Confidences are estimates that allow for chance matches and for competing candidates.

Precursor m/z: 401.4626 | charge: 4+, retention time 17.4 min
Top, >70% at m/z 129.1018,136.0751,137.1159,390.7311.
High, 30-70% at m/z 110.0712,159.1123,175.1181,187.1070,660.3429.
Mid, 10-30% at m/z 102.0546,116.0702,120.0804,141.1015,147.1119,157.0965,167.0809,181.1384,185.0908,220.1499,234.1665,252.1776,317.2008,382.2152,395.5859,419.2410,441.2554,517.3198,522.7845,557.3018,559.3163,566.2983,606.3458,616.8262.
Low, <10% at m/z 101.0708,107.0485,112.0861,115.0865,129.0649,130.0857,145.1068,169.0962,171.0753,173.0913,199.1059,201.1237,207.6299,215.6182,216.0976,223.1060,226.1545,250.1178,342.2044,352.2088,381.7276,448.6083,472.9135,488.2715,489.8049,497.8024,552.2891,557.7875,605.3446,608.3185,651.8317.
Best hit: VSPSTSYTPSRHKR
Conf.: secure, 99%
Other contenders: n/a
PTMs: none
Formula: C68H111N23O22
Calculated mass: 1601.8274 Da
Matched intensity: 51%
Bonds covered: 9 of 13
Protein match: Mini-chromosome maintenance complex-binding protein (MCMBP, Q9BTE3)
Position in protein: 153-166
Protein's organism: Homo sapiens
Measured neutral mass: 1601.821 Da
Order taken from the database: V1-S2, S10-K13
Peaks accounted for: 110.0712 -> immonium H, 112.0861 -> immonium R-NH3, 136.0751 -> immonium Y, 157.0965 -> internal SP-CO, 159.1123 -> a2, 167.0809 -> internal SP-H2O, 169.0962 -> b2-H2O, 175.1181 -> y1, 185.0908 -> internal SP, 187.1070 -> b2, 199.1059 -> internal TP, 342.2044 -> y5(2+), 381.7276 -> y6-H2O(2+), 382.2152 -> y6-NH3(2+), 390.7311 -> y6(2+), 441.2554 -> y7(2+), 472.9135 -> y12(3+), 522.7845 -> y8(2+), 557.3018 -> y9-H2O(2+), 557.7875 -> y9-NH3(2+), 566.2983 -> y9(2+), 606.3458 -> internal PSRHK, 608.3185 -> y10-NH3(2+), 616.8262 -> y10(2+), 651.8317 -> y11-NH3(2+), 660.3429 -> y11(2+)

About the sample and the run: Sample species: Homo sapiens. Recorded for this sample: material: cell lysate; method: SILAC, Q Exactive; silac pair: MCF-10A vs MCF-7. The proteins underwent trypsin digestion. The peptide ions were fragmented by HCD.